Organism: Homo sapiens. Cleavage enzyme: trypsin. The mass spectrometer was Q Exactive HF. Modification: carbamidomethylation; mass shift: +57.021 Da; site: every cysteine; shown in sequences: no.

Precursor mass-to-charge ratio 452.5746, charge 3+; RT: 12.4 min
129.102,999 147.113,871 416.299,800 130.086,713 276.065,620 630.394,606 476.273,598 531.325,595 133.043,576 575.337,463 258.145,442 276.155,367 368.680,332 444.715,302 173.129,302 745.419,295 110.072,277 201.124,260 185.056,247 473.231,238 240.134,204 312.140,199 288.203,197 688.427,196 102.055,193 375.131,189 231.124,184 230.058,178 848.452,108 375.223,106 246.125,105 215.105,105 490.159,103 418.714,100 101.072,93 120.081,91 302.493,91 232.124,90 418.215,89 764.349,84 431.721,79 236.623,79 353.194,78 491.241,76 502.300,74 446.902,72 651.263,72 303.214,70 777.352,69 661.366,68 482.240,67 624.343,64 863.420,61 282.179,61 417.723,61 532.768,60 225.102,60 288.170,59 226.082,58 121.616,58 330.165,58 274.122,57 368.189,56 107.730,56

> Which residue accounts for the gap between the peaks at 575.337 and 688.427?
For a gap of 113.090, the match is leucine or isoleucine (L/I), with residue mass 113.084.

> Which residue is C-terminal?
K = lysine.

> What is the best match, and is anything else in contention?
#1 QNKHCLVTVEK, probability 0.99

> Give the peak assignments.
101.072 [a1] | 102.055 [imm. E] | 110.072 [imm. H] | 129.102 [y1-18] | 130.086 [y1-17] | 133.043 [imm. C(cam)] | 147.113 [y1] | 225.102 [b2-18] | 226.082 [b2-17] | 246.125 [b4-17(2+)] | 258.145 [y2-18] | 276.155 [y2] | 288.170 [y5(2+)] | 330.165 [int(TVE)] | 353.194 [b3-18] | 375.223 [y3] | 431.721 [b7-18(2+)] | 446.902 [precursor-17(3+)] | 476.273 [y4] | 482.240 [b8-18(2+)] | 491.241 [b8(2+)] | 575.337 [y5] | 651.263 [b5-17] | 688.427 [y6] | 764.349 [b6-17] | 848.452 [y7] | 863.420 [b7-17]